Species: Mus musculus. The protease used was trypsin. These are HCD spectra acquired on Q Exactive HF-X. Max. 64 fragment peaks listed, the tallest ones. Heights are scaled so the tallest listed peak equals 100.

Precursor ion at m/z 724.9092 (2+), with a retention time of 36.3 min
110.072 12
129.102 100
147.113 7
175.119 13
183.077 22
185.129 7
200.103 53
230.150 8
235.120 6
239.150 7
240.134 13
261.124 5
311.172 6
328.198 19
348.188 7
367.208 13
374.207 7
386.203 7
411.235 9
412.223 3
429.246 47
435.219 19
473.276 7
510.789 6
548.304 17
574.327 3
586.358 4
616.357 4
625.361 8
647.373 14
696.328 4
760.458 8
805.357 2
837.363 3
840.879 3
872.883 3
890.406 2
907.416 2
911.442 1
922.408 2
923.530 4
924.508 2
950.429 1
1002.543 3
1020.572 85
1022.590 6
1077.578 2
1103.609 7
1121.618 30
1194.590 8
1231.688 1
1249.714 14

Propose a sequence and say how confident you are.
AQKTPYIVLSGSGK, high

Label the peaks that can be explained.
y1-H2O at 129.102 | y1 at 147.113 | b2-NH3 at 183.077 | b2 at 200.103 | int(KT) at 230.150 | int(PY) at 261.124 | b3-NH3 at 311.172 | b3 at 328.198 | y4 at 348.188 | int(PYI) at 374.207 | b4-H2O at 411.235 | b4-NH3 at 412.223 | b4 at 429.246 | y5 at 435.219 | int(PYIV) at 473.276 | y10²⁺ at 510.789 | y6 at 548.304 | int(PYIVL) at 586.358 | y12-H2O²⁺ at 616.357 | y12²⁺ at 625.361 | y7 at 647.373 | y8 at 760.458 | y10 at 1020.572 | y11-H2O at 1103.609 | y11 at 1121.618 | y12 at 1249.714

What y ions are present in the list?
y1, y4, y5, y6, y7, y8, y10, y11 and y12.

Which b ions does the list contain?
b2, b3 and b4.